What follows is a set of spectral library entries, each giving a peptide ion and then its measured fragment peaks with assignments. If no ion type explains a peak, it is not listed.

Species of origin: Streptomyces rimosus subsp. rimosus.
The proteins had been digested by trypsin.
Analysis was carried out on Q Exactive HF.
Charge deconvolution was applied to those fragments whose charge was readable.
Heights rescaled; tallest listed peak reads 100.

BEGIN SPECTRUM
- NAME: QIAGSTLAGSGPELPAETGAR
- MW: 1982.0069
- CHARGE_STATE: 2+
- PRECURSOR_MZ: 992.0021
175.12   28 = y1
214.16   18 = a2
242.15   11 = b2
296.16   7 = b3-NH3
303.18   11 = y3
313.19   8 = b3
353.18   13 = b4-NH3
387.20   4 = y4-NH3
404.23   8 = y4
558.29   4 = b6
612.31   4 = y13-H2O 2+
653.36   8 = b7-H2O
701.36   62 = y7
724.40   5 = b8-H2O
814.44   16 = y8
983.00   30 = parent-H2O 2+
1040.54   31 = b12
1079.56   28 = y11-H2O
1097.56   37 = y11
1184.60   18 = y12
1223.61   4 = y13-H2O
1241.61   100 = y13
1264.65   5 = b14-H2O
1312.65   74 = y14
1425.74   17 = y15
1526.79   17 = y16
1613.83   8 = y17
1670.84   12 = y18
1741.87   22 = y19
END SPECTRUM
Chance of being right: 90%

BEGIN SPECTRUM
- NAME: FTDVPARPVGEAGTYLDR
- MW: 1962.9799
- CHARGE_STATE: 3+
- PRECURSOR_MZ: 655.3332
197.13   4 = internal VP
221.13   9 = a2
231.11   3 = b2-H2O
240.10   1 = internal GEA-H2O
249.12   5 = b2
258.11   2 = internal GEA
325.20   3 = internal PAR
346.14   10 = b3-H2O
364.15   14 = b3
435.22   4 = internal GTYL
566.30   1 = y4
724.36   3 = y6
742.39   2 = y14-H2O 2+
795.40   4 = y7
981.47   3 = y9
1177.59   11 = y11
1404.72   2 = y13
1484.76   4 = y14-NH3
1501.78   100 = y14
1582.83   2 = y15-H2O
1600.85   34 = y15
1715.88   34 = y16
1816.92   12 = y17
END SPECTRUM
Chance of being right: 99%

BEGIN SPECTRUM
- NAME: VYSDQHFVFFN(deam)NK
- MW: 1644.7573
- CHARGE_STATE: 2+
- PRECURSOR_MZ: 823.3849
120.08   14 = F immonium
129.10   50 = y1-H2O
130.09   14 = y1-NH3
136.08   54 = Y immonium
147.11   25 = y1
235.14   44 = a2
243.15   5 = y2-H2O
244.13   15 = y2-NH3
261.16   100 = y2
263.14   17 = b2
285.14   14 = internal HF
331.12   5 = internal SDQ
359.16   5 = y3-NH3
376.18   38 = y3
384.20   6 = internal HFV
468.18   8 = internal SDQH
523.25   19 = y4
670.32   23 = y5
702.32   16 = a6
730.32   26 = b6
769.39   10 = y6
849.39   15 = a7
877.38   48 = b7
916.46   15 = y7
976.45   28 = b8
1053.52   7 = y8
1123.51   23 = b9
1383.63   7 = y11
1546.70   11 = y12
END SPECTRUM
Chance of being right: 99%